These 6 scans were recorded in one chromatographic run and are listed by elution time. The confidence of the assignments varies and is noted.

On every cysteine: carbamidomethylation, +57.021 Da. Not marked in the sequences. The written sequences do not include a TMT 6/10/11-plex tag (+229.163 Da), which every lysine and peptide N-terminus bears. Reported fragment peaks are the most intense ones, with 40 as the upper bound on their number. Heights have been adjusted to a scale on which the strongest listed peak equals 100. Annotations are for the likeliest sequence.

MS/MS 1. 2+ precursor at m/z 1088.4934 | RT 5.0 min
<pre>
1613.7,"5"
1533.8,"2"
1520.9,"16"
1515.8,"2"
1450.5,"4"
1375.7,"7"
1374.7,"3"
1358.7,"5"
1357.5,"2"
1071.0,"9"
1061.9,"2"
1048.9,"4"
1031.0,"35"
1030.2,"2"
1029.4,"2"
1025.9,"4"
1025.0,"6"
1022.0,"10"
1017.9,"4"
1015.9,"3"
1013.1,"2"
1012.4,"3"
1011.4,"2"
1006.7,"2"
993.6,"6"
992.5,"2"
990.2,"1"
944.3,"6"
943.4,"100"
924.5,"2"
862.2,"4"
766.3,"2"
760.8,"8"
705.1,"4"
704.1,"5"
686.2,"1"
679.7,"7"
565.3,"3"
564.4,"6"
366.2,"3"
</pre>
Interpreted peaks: 564.4 (y3+); 704.1 (b6-H3PO4+); 924.5 (y7+); 993.6 (y8-H2O+); 1357.5 (y11-NH3+); 1374.7 (y11+)
Candidate: GSSSSS[Phospho]PEHSASSDSTK
Chance of being right: 35%
Next best: GS[Phospho]SSSSPEHSASSDSTK, probability 20%; GSS[Phospho]SSSPEHSASSDSTK, probability 10%; GSSS[Phospho]SSPEHSASSDSTK, probability 10%
Observed mass: 2174.972 Da

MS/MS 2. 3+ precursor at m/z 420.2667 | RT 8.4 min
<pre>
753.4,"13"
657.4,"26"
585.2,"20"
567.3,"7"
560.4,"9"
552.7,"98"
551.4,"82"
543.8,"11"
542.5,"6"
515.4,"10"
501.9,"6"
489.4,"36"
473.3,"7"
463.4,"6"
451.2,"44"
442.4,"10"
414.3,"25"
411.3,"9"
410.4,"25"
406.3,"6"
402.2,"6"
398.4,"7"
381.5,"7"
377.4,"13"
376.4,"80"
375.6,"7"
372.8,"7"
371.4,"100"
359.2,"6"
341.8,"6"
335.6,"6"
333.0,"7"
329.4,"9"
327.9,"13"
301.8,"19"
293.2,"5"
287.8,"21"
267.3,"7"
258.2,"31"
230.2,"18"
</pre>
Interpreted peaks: 258.2 (b2++); 301.8 (b3++); 329.4 (y4++); 372.8 (y5++); 376.4 (y1+); 377.4 (y1+ iso1); 414.3 (precursor-H2O+++); 451.2 (y6++); 489.4 (y2+); 515.4 (b2+); 560.4 (y3+); 657.4 (y4+)
Candidate: ERSPALK
Chance of being right: 95%
Mods: only the fixed ones; Precursor mass error: -2.2 ppm; Bonds covered: 6 of 6; Organism: Homo sapiens; Observed mass: 1257.778 Da

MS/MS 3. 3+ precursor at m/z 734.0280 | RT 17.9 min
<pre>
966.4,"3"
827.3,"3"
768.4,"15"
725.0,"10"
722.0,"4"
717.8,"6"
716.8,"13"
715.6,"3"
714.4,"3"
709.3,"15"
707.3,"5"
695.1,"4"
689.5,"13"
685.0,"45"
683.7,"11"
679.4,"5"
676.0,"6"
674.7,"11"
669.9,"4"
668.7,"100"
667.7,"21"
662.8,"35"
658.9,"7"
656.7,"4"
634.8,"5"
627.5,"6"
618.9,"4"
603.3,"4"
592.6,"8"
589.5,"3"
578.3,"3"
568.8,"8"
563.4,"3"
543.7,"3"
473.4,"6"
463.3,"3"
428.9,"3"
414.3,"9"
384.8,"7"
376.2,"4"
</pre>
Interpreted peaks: 592.6 (y3+); 627.5 (b7-H3PO4++); 667.7 (b7-H2O++)
Candidate: KAES[Phospho]TES[Phospho]IGSSEK
Chance of being right: 75%
Next best: KAEST[Phospho]ES[Phospho]IGSSEK, probability 15%
Organism: Homo sapiens; Observed mass: 2199.062 Da

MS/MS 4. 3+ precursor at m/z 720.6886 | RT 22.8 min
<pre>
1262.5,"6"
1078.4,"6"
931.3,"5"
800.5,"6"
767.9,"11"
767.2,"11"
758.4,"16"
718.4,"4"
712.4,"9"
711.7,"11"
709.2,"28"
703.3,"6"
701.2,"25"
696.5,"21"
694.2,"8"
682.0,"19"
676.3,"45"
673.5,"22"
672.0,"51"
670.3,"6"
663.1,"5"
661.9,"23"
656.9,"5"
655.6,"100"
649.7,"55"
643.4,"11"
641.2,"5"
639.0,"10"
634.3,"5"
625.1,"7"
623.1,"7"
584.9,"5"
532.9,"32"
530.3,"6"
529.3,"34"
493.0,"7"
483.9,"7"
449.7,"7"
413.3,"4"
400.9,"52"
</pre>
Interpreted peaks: 400.9 (b4-H3PO4++); 493.0 (b6-H3PO4++); 529.3 (y5+); 530.3 (y5+ iso1); 584.9 (b8-H3PO4++); 673.5 (b9-H2O++); 696.5 (y6+); 767.2 (b11-H3PO4++); 800.5 (b4-H3PO4+); 1078.4 (y10+); 1262.5 (y12+)
Candidate: SGKS[Phospho]PSPSPTS[Phospho]PGSLR
Chance of being right: 65%
Next best: S[Phospho]GKSPSPSPTS[Phospho]PGSLR, probability 5%
Observed mass: 2159.044 Da

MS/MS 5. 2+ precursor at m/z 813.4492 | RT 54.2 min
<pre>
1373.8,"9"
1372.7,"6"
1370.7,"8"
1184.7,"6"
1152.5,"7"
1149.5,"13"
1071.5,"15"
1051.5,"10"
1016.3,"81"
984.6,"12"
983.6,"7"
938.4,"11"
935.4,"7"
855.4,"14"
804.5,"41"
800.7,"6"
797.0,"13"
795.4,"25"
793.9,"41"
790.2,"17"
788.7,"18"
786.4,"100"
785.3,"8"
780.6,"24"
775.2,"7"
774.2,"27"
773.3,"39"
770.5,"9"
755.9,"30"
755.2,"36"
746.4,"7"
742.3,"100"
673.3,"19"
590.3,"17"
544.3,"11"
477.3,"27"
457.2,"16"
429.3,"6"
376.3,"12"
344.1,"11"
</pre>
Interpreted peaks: 344.1 (b1+); 376.3 (y1+); 429.3 (a2+); 457.2 (b2+); 477.3 (y2+); 544.3 (b3+); 590.3 (y3+); 673.3 (b4+); 742.3 (b5-H3PO4+); 786.4 (y5+); 804.5 (precursor-H2O++); 855.4 (y6-H3PO4+); 935.4 (y6-H2O+); 938.4 (b7-H3PO4+); 984.6 (y7-H3PO4+); 1051.5 (b8-H3PO4+); 1071.5 (y8-H3PO4+); 1149.5 (b8+); 1184.7 (y9-H3PO4+)
Candidate: NLSES[Phospho]PVITK
Chance of being right: 99%
Mods: phosphorylation on S5; Precursor mass error: -0.3 ppm; Bonds covered: 8 of 9; Organism: Homo sapiens; Observed mass: 1624.884 Da

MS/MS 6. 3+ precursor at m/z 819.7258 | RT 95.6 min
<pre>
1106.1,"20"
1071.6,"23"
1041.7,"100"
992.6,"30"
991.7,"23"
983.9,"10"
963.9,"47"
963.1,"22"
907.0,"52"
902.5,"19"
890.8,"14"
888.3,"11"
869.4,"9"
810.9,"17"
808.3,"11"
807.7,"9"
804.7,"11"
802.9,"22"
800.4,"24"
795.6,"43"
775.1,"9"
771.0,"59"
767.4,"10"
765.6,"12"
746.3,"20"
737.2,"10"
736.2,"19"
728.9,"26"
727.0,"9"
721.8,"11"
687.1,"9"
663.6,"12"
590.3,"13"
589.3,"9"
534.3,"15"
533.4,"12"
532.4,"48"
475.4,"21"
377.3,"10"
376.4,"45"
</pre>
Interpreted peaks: 376.4 (y1+); 377.3 (y1+ iso1); 475.4 (y2+); 532.4 (y3+); 663.6 (b9++); 728.9 (b10++); 869.4 (b13-H2O++); 907.0 (b14++); 1041.7 (b17++)
Candidate: T[Phospho]GYESGEYEMLGEGLGVK
Chance of being right: 35%
Next best: TGYES[Phospho]GEYEMLGEGLGVK, probability 35%; TGYESGEY[Phospho]EMLGEGLGVK, probability 15%
Organism: Homo sapiens; Observed mass: 2456.156 Da

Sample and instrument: Sample species: Homo sapiens. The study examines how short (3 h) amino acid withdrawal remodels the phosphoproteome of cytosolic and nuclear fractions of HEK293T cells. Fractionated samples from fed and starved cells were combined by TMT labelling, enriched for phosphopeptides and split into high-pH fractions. Experimental condition: strain: HEK293T; material: cells; extract: phosphopeptide enrichment (Fe-NTA); fraction: 5. The digesting enzyme was trypsin. Fragmentation by CID; spectra measured on Orbitrap Fusion Lumos. Fragment masses are of low resolution, good to about 0.5 m/z.